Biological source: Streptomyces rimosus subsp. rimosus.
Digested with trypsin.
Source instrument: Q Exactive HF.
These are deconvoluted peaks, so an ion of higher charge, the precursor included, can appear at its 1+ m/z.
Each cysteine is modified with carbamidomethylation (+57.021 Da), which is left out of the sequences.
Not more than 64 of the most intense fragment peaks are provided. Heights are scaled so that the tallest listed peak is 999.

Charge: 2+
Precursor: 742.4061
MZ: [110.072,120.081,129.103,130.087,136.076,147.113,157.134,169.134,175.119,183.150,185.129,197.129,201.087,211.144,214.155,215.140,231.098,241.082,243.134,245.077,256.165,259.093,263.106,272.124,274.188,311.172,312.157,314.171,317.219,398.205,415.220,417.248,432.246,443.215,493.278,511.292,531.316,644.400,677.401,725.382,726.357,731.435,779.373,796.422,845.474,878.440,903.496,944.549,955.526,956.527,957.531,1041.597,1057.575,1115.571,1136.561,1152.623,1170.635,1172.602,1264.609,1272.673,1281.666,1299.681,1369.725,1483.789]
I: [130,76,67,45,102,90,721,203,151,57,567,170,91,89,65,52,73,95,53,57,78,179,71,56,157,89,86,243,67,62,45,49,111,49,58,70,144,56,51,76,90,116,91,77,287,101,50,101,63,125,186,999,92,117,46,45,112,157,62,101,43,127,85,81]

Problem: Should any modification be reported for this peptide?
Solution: The answer is no.

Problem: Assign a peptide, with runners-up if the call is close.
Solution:
#1 AIEEPVNSIVDAVK | 0.99

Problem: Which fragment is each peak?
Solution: {"129.103": "y1-H2O", "130.087": "y1-NH3", "147.113": "y1", "157.134": "a2", "169.134": "int PV-CO", "185.129": "b2", "197.129": "int PV", "215.140": "int IE-CO", "231.098": "int EE-CO", "241.082": "int EE-H2O", "243.134": "int IE", "259.093": "int EE", "311.172": "int PVN", "314.171": "b3", "317.219": "y3", "398.205": "int PVNS", "415.220": "y4-NH3", "432.246": "y4", "443.215": "b4", "511.292": "int PVNSI", "531.316": "y5", "644.400": "y6", "731.435": "y7", "845.474": "y8", "944.549": "y9", "1041.597": "y10", "1152.623": "y11-H2O", "1170.635": "y11", "1281.666": "y12-H2O", "1299.681": "y12"}